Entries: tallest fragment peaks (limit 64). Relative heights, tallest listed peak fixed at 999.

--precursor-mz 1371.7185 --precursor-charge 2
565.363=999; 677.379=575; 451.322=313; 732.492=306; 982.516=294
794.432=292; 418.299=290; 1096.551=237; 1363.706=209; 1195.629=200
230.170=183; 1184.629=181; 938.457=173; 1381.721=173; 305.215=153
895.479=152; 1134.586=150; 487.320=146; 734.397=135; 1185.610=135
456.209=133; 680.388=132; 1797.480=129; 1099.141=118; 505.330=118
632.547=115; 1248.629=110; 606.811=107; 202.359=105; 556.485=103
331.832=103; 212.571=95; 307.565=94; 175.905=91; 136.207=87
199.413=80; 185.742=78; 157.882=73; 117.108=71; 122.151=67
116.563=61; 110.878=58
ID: [TMTpro]-LSGDGM[Oxidation]GPVNISVVNSTGGN[Deamidated]GGK[TMTpro] (prob. 98%)
Theoretical neutral mass: 2741.4151 Da
Precursor error: +2.7 ppm
Explained intensity: 68%
Bond coverage: 16 of 22
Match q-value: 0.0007
Species: Mus musculus
Residues the ladder does not order: G3-D4, M6-G7, P8-V9, S12-V13
Labelled peaks: 305.22: intact tag, 418.30: b1, 451.32: y1, 487.32: b2-H2O, 505.33: b2, 565.36: y3, 677.38: b4, 680.39: y4, 734.40: b5, 794.43: y6, 895.48: y7, 938.46: b7, 982.52: y8, 1096.55: y9, 1134.59: b9, 1184.63: b10-CH4SO, 1195.63: y10, 1248.63: b10, 1363.71: y12-H2O, 1381.72: y12

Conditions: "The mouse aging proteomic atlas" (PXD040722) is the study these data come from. Organism(s): Mus musculus. Conditions of this sample: strain: C57BL/6J; genotype: wild type; mixed in run: ages 6, 15, 24 and 30 months. Enzymatic digestion was performed using trypsin. Measurements were performed with Orbitrap Fusion Lumos as the instrument.